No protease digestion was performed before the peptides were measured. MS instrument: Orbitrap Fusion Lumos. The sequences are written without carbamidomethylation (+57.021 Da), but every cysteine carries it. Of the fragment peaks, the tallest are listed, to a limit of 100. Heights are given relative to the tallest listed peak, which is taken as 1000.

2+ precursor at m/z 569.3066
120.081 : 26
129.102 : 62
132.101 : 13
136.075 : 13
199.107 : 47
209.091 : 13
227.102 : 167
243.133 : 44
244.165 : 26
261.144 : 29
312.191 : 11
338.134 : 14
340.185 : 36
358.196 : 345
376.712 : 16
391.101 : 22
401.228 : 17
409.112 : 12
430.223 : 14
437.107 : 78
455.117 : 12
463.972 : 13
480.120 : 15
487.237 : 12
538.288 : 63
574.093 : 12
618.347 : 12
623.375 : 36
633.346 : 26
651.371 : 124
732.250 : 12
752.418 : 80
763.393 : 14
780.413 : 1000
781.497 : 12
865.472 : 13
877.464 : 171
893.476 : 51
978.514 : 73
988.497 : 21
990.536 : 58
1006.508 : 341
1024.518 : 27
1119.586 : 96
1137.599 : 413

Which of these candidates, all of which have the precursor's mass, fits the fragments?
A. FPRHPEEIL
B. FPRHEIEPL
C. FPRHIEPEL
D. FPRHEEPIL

Candidate C: FPRHIEPEL. b and y ions matched in the spectrum: 6 for A, 8 for B, 12 for C and 6 for D.

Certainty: 99%
Annotation: 120.081 is F immonium, 132.101 is y1+, 199.107 is int(EP-CO), 209.091 is int(EP-H2O), 227.102 is int(EP), 243.133 is y2-H2O+, 261.144 is y2+, 340.185 is y3-H2O+, 358.196 is y3+, 401.228 is b3+, 487.237 is y4+, 538.288 is b4+, 623.375 is a5+, 633.346 is int(PRHIE), 651.371 is b5+, 752.418 is a6+, 763.393 is b6-NH3+, 780.413 is b6+, 877.464 is b7+, 893.476 is y7+, 978.514 is a8+, 988.497 is b8-H2O+, 990.536 is y8+, 1006.508 is b8+, 1137.599 is precursor+